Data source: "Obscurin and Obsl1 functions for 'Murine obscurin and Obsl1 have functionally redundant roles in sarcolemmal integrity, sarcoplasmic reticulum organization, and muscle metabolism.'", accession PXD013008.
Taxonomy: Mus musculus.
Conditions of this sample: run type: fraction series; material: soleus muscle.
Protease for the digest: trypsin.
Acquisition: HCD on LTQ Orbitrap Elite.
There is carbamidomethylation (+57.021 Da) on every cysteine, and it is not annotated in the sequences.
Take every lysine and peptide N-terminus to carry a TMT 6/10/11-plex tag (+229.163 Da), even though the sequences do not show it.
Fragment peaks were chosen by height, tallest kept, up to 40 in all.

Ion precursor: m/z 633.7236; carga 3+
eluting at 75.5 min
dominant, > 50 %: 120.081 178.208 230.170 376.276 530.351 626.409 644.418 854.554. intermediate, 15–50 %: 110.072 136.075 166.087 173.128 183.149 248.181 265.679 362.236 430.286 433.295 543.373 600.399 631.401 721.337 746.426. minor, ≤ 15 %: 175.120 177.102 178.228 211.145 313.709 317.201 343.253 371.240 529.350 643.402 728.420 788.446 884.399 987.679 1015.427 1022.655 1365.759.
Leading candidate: SILTPLVSLDTPGK 99%
Elemental formula: C81[13C]8H153N17[15N]2O25
Source protein: Glyoxalase domain-containing protein 4 (Glod4, Q9CPV4)
Position in protein: 224-237
Protein's organism: Mus musculus
Neutral mass: 1898.149 Da
Cleavage: one end was not made by the enzyme
Residues the ladder does not order: P5-L6, V7-L9
Assignments: 183.149 (PL-CO internal), 211.145 (PL internal), 230.170 (intact tag), 265.679 (y(3)^2+), 317.201 (b(1)), 376.276 (y(1)), 430.286 (b(2)), 433.295 (y(2)), 530.351 (y(3)), 543.373 (b(3)), 626.409 (b(4)-H2O), 631.401 (y(4)), 644.418 (b(4)), 728.420 (y(5)-H2O), 746.426 (y(5)), 854.554 (b(6))